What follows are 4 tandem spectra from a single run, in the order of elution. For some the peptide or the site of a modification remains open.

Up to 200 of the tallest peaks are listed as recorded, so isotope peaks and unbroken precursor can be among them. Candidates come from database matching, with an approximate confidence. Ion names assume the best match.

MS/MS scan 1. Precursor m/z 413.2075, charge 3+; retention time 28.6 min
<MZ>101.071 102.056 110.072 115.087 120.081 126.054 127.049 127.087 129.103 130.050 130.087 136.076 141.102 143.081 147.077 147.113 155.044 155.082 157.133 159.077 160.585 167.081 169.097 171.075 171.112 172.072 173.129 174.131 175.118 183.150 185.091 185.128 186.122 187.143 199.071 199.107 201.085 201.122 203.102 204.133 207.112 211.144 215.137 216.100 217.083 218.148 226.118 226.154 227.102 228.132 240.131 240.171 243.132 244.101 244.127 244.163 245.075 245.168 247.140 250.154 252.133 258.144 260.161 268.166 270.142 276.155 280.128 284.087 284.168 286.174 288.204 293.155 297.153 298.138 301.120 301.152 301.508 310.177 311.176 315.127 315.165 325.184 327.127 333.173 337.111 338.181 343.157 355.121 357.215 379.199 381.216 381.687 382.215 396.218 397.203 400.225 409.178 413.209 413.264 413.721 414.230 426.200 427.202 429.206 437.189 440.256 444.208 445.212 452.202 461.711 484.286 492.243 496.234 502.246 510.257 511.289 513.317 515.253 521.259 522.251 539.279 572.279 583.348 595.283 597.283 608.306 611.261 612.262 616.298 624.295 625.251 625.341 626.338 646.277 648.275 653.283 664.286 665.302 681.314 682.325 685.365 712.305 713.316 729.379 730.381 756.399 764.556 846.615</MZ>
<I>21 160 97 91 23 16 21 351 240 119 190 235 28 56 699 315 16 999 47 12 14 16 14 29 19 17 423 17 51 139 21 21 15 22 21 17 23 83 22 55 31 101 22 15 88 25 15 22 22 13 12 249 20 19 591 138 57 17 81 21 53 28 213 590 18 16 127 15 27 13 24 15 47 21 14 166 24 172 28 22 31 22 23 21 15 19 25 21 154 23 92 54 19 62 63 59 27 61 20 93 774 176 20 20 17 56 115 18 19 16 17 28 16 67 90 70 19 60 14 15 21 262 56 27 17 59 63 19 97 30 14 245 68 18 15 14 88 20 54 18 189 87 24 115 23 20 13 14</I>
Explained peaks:
ion	m/z
y(1)	147.113
y(2)	310.177
y(3)	381.216
y(4)	510.257
y(5)	624.295
y(6)	681.314
b(2)	315.165
b(3)	444.208
b(7)²⁺	429.206
y(1)-H2O	129.103
y(1)-NH3	130.087
y(2)-NH3	293.155
y(2)-NH3²⁺	147.077
y(4)-H2O	492.243
y(6)-NH3	664.286
b(2)-H2O	297.153
b(2)-NH3	298.138
b(3)-H2O	426.200
b(4)-H2O	539.279
b(4)-H2O²⁺	270.142
b(5)-NH3	597.283
a(1)	102.056
parent³⁺	413.209
imm(Y)	136.076
y(3) M+1	382.215
b(3)-H2O M+1	427.202
b(3) M+1	445.212
Proposed sequence: EK[Carbamidomethyl]ELGNEAYK - likely

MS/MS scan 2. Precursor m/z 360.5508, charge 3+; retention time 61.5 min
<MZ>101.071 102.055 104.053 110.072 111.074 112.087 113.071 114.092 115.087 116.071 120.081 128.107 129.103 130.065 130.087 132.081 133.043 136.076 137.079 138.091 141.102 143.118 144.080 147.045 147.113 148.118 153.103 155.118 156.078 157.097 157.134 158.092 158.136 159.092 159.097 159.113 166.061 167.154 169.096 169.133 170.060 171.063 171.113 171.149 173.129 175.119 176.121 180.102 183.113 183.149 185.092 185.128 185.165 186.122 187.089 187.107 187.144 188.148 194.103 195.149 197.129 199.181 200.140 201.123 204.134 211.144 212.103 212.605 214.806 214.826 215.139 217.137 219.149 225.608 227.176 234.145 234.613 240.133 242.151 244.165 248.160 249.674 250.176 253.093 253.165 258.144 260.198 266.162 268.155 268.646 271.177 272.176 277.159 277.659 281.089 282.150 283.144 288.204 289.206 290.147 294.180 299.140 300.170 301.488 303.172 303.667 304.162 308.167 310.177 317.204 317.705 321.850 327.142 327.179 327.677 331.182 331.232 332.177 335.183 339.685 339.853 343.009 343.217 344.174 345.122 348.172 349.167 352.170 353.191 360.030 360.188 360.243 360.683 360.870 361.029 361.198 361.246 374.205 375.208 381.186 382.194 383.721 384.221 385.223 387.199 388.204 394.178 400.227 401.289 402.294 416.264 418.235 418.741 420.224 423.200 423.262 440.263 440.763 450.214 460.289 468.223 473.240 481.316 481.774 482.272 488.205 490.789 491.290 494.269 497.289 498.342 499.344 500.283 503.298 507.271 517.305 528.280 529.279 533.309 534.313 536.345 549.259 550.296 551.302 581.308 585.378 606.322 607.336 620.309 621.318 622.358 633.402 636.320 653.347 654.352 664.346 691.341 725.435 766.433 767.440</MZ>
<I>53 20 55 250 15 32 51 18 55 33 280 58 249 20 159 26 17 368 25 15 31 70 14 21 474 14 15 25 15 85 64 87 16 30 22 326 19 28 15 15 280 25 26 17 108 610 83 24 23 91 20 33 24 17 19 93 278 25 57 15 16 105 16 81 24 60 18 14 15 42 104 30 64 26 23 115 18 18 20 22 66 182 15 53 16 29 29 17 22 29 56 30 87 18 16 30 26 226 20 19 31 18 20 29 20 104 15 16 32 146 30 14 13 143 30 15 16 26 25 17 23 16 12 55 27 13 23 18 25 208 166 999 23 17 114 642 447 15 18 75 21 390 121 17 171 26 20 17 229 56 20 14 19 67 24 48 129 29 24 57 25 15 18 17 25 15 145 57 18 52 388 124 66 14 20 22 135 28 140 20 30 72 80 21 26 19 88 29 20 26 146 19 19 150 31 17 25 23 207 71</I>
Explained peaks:
ion	m/z
y(1)	175.119
y(2)	288.204
y(3)	401.289
y(4)	498.342
y(4)²⁺	249.674
y(5)	585.378
b(2)	266.162
b(3)	381.186
b(4)	494.269
b(5)	581.308
b(6)²⁺	339.685
y(1)-NH3	158.092
y(2)-NH3	271.177
y(4)-NH3	481.316
b(5)-H2O²⁺	282.150
a(3)	353.191
imm(H)	110.072
imm(R-NH3)	112.087
imm(H) M+1	111.074
y(1)-NH3 M+1	159.097
y(1) M+1	176.121
y(4)²⁺ M+1	250.176
y(2) M+1	289.206
y(3) M+1	402.294
y(4) M+1	499.344
Proposed sequence: KHDLSPLIR picked at isotope +1 - near certain
Bond coverage: 7 of 8
Order not shown by the fragments: K1-H2

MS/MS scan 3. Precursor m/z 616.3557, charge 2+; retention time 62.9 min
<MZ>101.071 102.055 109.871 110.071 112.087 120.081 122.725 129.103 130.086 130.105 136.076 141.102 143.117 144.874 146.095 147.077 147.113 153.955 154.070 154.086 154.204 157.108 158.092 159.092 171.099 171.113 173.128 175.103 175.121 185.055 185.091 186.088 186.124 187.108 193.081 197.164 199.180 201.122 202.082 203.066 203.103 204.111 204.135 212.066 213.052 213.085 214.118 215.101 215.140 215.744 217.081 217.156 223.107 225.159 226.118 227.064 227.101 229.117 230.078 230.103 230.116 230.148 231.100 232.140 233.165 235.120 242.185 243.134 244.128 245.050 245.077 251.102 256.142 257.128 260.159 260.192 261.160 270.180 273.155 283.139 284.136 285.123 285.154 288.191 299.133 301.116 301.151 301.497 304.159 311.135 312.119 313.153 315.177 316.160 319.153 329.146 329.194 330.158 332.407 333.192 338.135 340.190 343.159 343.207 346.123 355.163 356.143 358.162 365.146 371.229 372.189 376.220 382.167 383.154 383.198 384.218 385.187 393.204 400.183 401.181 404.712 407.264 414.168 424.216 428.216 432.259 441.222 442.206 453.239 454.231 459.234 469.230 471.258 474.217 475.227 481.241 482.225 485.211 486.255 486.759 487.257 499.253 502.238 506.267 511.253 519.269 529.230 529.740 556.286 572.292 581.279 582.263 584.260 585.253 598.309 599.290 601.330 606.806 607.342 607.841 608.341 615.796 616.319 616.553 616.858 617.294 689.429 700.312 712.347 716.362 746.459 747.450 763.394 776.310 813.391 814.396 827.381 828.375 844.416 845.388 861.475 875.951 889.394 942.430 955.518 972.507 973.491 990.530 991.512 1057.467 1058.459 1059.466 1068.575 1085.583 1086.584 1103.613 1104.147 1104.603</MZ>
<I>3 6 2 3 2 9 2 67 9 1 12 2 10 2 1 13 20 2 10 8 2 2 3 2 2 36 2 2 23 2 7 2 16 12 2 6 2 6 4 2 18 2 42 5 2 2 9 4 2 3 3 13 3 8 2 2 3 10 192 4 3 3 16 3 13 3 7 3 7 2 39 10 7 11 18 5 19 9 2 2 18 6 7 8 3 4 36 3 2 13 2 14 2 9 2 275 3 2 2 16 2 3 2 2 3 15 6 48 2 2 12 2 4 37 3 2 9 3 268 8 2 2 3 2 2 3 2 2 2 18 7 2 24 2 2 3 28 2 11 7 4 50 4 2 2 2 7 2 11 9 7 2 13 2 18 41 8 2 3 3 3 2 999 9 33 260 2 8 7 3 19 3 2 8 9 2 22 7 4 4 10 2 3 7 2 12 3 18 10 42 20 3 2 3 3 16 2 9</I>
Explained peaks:
ion	m/z
y(1)	147.113
y(2)	260.192
y(3)	407.264
y(5)	689.429
y(6)	746.459
y(7)	861.475
y(8)	990.530
y(9)	1103.613
b(2)	242.185
b(3)	371.229
b(4)	486.255
b(8)	972.507
b(9)	1085.583
y(1)-H2O	129.103
y(1)-NH3	130.086
y(8)-NH3	973.491
b(2)-NH3	225.159
b(4)-NH3	469.230
b(7)-NH3²⁺	404.712
b(9)-NH3	1068.575
parent-H2O²⁺	607.342
imm(E)	102.055
imm(F)	120.081
y(1)-H2O M+1	130.105
b(4) M+1	487.257
parent-H2O²⁺ M+1	607.841
parent-H2O²⁺ M+2	608.341
b(9) M+1	1086.584
Proposed sequence: KLEDGPK[Carbamidomethyl]FLK - long shot; or KLEDGPKFLK[Carbamidomethyl] - long shot
Localization is not certain.

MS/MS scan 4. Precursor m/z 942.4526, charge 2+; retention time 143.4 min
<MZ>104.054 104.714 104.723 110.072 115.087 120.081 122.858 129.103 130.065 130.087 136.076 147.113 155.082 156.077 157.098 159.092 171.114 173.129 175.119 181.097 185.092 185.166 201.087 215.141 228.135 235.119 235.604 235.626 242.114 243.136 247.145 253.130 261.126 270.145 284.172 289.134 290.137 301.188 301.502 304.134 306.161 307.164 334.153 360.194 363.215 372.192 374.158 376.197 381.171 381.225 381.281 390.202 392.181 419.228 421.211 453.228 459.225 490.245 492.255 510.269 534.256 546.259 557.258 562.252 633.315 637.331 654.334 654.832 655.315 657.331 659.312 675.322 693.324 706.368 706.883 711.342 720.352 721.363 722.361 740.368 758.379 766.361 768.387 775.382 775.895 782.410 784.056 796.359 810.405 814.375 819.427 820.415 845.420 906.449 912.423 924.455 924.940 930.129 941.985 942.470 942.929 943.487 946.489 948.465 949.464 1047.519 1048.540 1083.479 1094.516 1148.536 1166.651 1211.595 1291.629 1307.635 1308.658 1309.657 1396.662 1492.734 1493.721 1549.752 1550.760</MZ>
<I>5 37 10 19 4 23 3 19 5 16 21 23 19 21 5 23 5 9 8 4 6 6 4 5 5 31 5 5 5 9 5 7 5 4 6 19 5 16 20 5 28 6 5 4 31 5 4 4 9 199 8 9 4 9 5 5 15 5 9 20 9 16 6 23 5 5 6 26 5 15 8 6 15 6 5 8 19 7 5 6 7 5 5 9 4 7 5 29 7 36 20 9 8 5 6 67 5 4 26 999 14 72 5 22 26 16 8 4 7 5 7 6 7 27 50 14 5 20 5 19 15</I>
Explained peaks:
ion	m/z
y(1)	147.113
y(4)	419.228
y(5)	534.256
y(6)	633.315
y(7)	720.352
y(8)	819.427
y(9)	948.465
y(10)	1047.519
y(12)	1307.635
y(12)²⁺	654.334
b(2)	334.153
y(1)-H2O	129.103
y(1)-NH3	130.087
y(15)-NH3²⁺	766.361
b(5)-H2O	557.258
a(2)	306.161
imm(F)	120.081
imm(Y)	136.076
imm(W)	159.092
a(2) M+1	307.164
y(12)²⁺ M+1	654.832
y(9) M+1	949.464
Proposed sequence: WFGPSPYVEVSVDGQSK picked at isotope +2 - very likely
Bond coverage: 10 of 16
Order not shown by the fragments: W1-F2, G3-S5, P6-Y7, G14-S16

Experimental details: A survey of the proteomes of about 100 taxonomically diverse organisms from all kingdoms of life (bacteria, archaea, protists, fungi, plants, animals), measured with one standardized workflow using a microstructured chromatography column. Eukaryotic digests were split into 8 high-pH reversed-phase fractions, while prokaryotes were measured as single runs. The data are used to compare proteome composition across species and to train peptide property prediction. The protease here was trypsin. Instrument: Q Exactive; fragmentation: HCD.